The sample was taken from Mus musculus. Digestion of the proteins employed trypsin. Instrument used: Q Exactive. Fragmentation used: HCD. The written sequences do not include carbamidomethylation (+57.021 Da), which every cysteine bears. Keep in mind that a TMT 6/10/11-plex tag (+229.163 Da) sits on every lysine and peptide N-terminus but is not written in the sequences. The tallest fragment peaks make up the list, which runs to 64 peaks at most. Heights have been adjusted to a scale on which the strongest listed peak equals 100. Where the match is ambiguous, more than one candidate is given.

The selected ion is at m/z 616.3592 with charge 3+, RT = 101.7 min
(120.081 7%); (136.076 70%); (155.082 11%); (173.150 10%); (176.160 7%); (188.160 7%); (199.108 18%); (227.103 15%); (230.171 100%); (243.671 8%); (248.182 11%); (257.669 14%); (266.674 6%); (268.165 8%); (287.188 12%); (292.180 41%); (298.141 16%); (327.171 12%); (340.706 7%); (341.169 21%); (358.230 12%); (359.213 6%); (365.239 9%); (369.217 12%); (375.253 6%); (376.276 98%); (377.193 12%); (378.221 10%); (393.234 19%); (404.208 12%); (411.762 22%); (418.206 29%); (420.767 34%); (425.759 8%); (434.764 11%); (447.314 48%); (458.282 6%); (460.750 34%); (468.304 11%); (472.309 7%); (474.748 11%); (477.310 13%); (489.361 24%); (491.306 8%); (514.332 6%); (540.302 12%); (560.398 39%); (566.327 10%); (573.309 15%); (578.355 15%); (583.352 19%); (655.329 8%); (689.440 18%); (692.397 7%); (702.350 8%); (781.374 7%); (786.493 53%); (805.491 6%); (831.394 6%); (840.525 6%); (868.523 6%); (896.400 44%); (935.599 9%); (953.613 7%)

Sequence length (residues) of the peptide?
12 amino acid residues.

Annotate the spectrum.
y1 (376.28); y2 (489.36); y3 (560.40); y4 (689.44); y5 (786.49); b1 (358.23); b2 (514.33); b2++ (257.67); b3++ (341.17); b5++ (418.21); b6++ (474.75); b3-H3PO4 (583.35); b3-H3PO4++ (292.18); b4-H3PO4++ (340.71); b5-H3PO4++ (369.22); b6-H3PO4++ (425.76); int PGL (268.17); int PEA (298.14); tag ion (230.17)

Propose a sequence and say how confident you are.
QRS[Phospho]PGLLPEALK (confidence 0.99)

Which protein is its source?
FK506-binding protein-like (Fkbpl, O35450), residues 36 to 47.

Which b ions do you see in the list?
b1, b2, b3, b5 and b6.